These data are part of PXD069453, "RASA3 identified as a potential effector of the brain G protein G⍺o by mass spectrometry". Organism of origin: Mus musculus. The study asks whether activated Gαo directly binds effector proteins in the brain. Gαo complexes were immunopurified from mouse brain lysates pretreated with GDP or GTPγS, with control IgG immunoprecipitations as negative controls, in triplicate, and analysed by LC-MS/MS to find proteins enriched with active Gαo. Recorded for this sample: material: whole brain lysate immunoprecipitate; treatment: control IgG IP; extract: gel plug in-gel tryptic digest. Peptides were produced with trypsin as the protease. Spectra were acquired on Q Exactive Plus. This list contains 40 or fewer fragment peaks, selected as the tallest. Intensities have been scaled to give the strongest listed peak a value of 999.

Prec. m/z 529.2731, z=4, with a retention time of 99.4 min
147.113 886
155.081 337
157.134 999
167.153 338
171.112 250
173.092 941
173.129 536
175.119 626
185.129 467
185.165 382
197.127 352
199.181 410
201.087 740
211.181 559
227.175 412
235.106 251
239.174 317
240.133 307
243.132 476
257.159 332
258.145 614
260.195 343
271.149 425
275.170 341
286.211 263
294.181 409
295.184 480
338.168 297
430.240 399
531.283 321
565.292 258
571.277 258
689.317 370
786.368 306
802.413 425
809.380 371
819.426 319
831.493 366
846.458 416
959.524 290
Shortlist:
1. LAEAEMHVHHLESLLEQK, strong, 90%
Precursor mass error: +0.3 ppm
Protein: ELKS/Rab6-interacting/CAST family member 1 (Erc1, Q99MI1)
Residues: 336-353
Observed mass: 2113.063 Da
Residues whose order the peaks leave open: L1-A2, E3-L11, E12-E16
Fragment annotation:
a2 157.13
y1 147.11
y2-NH3 258.15
b2 185.13
y7 846.46
y2 275.17
y2-H2O 257.16